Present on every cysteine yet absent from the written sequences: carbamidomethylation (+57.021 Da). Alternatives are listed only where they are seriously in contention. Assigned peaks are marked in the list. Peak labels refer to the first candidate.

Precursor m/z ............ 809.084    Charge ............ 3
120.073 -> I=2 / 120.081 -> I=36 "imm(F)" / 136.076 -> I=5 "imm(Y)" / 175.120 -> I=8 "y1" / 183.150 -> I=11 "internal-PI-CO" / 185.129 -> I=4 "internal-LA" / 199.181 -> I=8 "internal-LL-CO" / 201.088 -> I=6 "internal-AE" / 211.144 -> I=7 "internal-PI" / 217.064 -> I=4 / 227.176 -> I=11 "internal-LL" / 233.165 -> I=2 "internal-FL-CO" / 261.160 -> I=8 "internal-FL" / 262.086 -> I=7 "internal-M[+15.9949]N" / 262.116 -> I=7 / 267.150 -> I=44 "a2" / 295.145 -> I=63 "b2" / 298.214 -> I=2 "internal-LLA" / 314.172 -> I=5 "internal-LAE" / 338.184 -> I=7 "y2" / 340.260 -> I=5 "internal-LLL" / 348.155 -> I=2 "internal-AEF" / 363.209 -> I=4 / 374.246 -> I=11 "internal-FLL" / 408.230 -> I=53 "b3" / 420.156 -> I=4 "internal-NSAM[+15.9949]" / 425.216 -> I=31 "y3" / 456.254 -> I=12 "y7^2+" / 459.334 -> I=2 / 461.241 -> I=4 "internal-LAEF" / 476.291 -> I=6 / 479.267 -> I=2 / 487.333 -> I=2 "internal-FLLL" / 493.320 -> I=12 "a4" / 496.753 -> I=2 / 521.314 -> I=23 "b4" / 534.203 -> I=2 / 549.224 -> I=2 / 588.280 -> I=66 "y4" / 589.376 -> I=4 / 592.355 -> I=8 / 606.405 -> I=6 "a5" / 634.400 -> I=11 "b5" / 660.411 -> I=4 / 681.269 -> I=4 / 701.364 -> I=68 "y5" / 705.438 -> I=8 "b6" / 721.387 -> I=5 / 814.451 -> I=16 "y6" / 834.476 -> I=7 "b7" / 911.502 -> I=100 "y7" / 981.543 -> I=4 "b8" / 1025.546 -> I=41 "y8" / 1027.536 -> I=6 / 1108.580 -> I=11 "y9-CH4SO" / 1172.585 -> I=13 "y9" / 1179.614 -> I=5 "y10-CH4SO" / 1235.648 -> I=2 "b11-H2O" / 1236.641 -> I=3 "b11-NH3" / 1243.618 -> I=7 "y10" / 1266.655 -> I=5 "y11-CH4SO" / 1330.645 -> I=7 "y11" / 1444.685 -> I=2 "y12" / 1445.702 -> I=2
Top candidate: FFLLLAEFNSAM[+15.9949]NPIIYSYR (high, 99%)
Modified residues: oxidation on M12
Theoretical neutral mass: 2424.2188 Da
Share of listed intensity explained: 92%
Source protein: Lysophosphatidic acid receptor 1 (LPAR1, Q92633)
Position in protein: 295-314
Protein's organism: Homo sapiens
Precursor neutral mass: 2424.230 Da
Residues the ladder does not order: none

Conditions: Material from Homo sapiens was analysed. The peptides come from proteins digested with trypsin. The experiment used HCD for fragmentation.